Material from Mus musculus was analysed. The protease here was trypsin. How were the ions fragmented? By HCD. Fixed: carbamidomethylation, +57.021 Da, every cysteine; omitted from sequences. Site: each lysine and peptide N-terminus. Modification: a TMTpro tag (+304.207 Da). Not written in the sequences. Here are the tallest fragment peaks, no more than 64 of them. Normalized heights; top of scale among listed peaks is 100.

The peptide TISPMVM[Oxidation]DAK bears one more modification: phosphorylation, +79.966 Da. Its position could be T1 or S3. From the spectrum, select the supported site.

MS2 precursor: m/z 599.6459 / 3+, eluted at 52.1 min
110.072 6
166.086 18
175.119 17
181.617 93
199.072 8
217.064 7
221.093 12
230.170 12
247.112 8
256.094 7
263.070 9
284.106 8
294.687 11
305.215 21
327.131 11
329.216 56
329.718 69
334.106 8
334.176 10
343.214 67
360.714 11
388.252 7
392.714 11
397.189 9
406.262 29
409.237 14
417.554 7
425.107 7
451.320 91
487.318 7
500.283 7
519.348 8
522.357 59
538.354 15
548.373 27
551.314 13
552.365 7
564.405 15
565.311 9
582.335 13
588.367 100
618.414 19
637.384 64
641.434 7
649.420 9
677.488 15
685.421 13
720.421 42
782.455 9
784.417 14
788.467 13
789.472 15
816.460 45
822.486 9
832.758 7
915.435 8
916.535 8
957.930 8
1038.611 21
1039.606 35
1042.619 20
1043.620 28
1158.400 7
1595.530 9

The ion evidence from b1+ at 406.262 and b2+ at 519.348 matches a modified S3 and not a modification on T1. The site is S3, and the peptide is written TIS[Phospho]PMVM[Oxidation]DAK.

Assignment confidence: 99%
Fragment assignments: {"451.32": "y1+", "522.36": "y2+", "637.38": "y3+", "784.42": "y4+", "392.71": "y4++", "406.26": "b1+", "519.35": "b2+", "720.42": "y4-CH4SO+", "360.71": "y4-CH4SO++", "588.37": "b3-H3PO4+", "685.42": "b4-H3PO4+", "816.46": "b5-H3PO4+", "334.11": "internal M[Oxidation]DA", "305.22": "tag ion"}